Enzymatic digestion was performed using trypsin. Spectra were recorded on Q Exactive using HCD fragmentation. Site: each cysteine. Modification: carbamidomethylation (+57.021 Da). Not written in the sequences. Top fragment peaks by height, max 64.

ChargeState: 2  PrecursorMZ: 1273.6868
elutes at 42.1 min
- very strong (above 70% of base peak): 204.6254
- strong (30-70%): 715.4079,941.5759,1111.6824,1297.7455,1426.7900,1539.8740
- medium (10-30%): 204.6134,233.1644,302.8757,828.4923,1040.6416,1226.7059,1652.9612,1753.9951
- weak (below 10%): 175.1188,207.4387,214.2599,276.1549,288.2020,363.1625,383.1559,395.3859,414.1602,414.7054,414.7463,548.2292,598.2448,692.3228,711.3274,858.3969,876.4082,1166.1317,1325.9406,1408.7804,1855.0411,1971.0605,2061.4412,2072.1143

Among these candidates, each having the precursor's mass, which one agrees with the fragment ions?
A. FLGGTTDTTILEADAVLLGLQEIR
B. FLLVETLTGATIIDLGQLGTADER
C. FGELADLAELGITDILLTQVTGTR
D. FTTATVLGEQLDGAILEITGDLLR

Answer A: FLGGTTDTTILEADAVLLGLQEIR. Match counts for b and y ions: 15 for A, 1 for B, 1 for C and 2 for D.

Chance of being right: 99%
Fragment matches:
ion	m/z
y1	175.1188
a2	233.1644
y2	288.2020
b7	692.3228
y6	715.4079
y7	828.4923
b9-H2O	876.4082
y8	941.5759
y9	1040.6416
y10	1111.6824
y11	1226.7059
y12	1297.7455
y13-H2O	1408.7804
y13	1426.7900
y14	1539.8740
y15	1652.9612
y16	1753.9951
y17	1855.0411